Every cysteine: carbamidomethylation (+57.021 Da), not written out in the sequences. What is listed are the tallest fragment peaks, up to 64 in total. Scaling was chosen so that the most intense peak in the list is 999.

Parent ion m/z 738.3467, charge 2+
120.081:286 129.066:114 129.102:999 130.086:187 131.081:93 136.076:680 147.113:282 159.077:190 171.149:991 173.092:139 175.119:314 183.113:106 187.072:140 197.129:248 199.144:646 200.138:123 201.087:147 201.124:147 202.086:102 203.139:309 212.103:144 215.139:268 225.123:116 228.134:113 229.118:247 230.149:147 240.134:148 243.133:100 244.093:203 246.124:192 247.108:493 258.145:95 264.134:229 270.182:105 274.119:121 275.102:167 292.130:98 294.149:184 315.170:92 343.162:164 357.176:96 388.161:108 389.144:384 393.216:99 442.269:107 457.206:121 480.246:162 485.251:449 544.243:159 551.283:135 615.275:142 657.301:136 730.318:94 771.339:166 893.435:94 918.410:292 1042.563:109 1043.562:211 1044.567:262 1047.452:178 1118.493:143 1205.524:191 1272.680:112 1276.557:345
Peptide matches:
#1 QYNLNDLASYM[+15.9949]K | high, 99%
Theoretical neutral mass: 1474.6762 Da
Mass error: +1.8 ppm
Explained intensity: 34%
From protein: VWFA domain-containing protein (TDE_2296, Q73KC2)
Organism: Treponema denticola
Neutral mass: 1474.679 Da
Stretches of unproven order: Q1-Y2, N3-L7
Matched peaks: 147.113 = y1 | 294.149 = y2 | 457.206 = y3 | 544.243 = y4 | 615.275 = y5 | 292.130 = b2 | 129.102 = y1-H2O | 130.086 = y1-NH3 | 230.149 = y2-CH4SO | 393.216 = y3-CH4SO | 480.246 = y4-CH4SO | 551.283 = y5-CH4SO | 893.435 = y8-CH4SO | 274.119 = b2-H2O | 275.102 = b2-NH3 | 388.161 = b3-H2O | 389.144 = b3-NH3 | 730.318 = b6-H2O | 264.134 = a2 | 343.162 = int(LND) | 136.076 = immonium Y

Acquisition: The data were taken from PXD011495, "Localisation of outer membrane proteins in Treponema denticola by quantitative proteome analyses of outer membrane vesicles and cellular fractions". The biological material was derived from Treponema denticola ATCC 35405. Sample conditions: strain: ATCC 35405. Protease for the digest: trypsin. The mass spectrometer was Q Exactive.